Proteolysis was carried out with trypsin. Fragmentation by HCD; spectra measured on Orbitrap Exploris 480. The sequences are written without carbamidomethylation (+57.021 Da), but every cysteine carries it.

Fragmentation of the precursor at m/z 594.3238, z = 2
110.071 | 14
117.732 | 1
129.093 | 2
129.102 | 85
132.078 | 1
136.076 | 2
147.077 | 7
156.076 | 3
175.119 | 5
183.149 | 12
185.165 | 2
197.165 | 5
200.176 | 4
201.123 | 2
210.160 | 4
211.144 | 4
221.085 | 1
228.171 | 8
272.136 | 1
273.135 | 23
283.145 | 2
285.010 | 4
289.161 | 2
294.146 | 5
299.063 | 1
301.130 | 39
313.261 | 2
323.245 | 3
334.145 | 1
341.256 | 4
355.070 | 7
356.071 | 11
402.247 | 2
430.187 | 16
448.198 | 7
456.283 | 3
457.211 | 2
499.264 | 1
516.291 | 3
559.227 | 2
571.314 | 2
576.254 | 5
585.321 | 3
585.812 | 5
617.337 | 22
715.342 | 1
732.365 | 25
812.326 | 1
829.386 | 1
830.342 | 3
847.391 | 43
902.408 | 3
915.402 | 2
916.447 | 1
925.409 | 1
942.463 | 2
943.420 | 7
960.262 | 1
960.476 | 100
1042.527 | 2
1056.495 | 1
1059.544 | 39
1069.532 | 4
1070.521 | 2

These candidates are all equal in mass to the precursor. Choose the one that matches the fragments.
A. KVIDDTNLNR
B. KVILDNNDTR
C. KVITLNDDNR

A, i.e. KVIDDTNLNR. b and y ions matched to peaks: 13 for A, 6 for B and 7 for C.

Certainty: 0.99
Annotation: 175.119 [y1], 200.176 [a2], 210.160 [b2-H2O], 211.144 [b2-NH3], 228.171 [b2], 272.136 [y2-NH3], 289.161 [y2], 313.261 [a3], 323.245 [b3-H2O], 341.256 [b3], 402.247 [y3], 456.283 [b4], 499.264 [y4-NH3], 516.291 [y4], 571.314 [b5], 585.321 [prec-H2O++], 585.812 [prec-NH3++], 617.337 [y5], 715.342 [y6-NH3], 732.365 [y6], 829.386 [y7-H2O], 847.391 [y7], 942.463 [y8-H2O], 960.476 [y8], 1042.527 [y9-NH3], 1059.544 [y9]